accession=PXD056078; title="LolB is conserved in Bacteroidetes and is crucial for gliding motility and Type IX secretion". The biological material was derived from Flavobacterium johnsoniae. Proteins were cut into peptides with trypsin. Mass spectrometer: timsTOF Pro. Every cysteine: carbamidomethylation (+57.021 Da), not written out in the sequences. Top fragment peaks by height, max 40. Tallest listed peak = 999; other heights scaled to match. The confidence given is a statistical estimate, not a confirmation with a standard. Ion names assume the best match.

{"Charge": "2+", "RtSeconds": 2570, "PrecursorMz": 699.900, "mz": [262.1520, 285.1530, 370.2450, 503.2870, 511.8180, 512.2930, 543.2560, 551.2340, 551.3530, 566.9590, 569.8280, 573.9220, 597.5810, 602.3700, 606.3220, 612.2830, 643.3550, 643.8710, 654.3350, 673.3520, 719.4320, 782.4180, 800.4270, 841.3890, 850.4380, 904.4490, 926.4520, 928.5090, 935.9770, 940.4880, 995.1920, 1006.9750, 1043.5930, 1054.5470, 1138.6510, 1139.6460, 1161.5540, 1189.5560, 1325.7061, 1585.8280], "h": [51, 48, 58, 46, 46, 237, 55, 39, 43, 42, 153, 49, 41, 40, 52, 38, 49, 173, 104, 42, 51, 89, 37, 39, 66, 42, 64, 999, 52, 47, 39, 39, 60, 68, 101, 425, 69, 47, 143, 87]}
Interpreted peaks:
928.5090 → y8
512.2930 → y9-H2O 2+
569.8280 → y10 2+
1138.6510 → y10
643.3550 → y11 2+
503.2870 → y4
Interpretation: IFPIPQTVIDQK
Conf.: probable, 90%
Competing matches: none in contention
Formula: C66H107N15O18
Calculated monoisotopic mass: 1397.7919 Da
Species: Flavobacterium johnsoniae
Neutral mass: 1397.785 Da
Stretches of unproven order: P3-I4, P5-V8, I9-K12